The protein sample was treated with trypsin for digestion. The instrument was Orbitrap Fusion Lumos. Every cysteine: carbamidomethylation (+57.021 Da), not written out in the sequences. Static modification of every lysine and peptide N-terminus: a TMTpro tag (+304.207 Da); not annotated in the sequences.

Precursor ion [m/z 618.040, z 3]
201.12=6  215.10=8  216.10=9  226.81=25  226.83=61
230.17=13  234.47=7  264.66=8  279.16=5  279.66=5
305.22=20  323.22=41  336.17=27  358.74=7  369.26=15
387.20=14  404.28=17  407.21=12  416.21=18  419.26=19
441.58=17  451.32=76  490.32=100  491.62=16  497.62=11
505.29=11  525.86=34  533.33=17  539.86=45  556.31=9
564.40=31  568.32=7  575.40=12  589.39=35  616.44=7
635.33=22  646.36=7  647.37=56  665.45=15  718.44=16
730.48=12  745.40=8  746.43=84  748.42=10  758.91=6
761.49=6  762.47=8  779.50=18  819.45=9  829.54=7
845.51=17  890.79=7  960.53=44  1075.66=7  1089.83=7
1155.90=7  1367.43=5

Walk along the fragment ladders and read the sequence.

Neutral mass 1851.098 Da (precursor m/z 618.040, 3+).

y series (read from the C-terminus; start 19.018, water plus a proton):
y1 451.32: +432.30 = K(+304.21)
y2 564.40: +113.08 = L/I
y3 665.45: +101.05 = T
y4 779.50: +114.05 = N
Step from the last y ion to MH+: 1072.61 = a gap that this step does not resolve

The b ladder begins at 1.007 (a proton) and is read from the N-terminus:
b1 404.28: +403.27 = V with the terminal +304.21
b2 533.33: +129.05 = E
b? 647.37: +114.04 = maybe N, or G + G
b? 746.43: +99.06 = V
b? 845.51: +99.08 = V
b? 960.53: +115.02 = D

b 960.53 plus y 779.50 differs from the neutral mass plus two protons by 113.08 = L/I

Partial sequence: VE{114.04}VVDLNTLK. L = Leu or Ile.

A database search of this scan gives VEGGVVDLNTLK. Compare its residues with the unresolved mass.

114.04: GG, 114.043 by calculation
Whole peptide: calculated 1851.096 Da, measured 1851.098.

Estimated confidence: very high
Matched peaks: 305.22 cleaved tag; 404.28 b1; 451.32 y1; 533.33 b2; 564.40 y2; 647.37 b4; 665.45 y3; 718.44 a5; 746.43 b5; 761.49 y4-H2O; 762.47 y4-NH3; 779.50 y4; 845.51 b6; 960.53 b7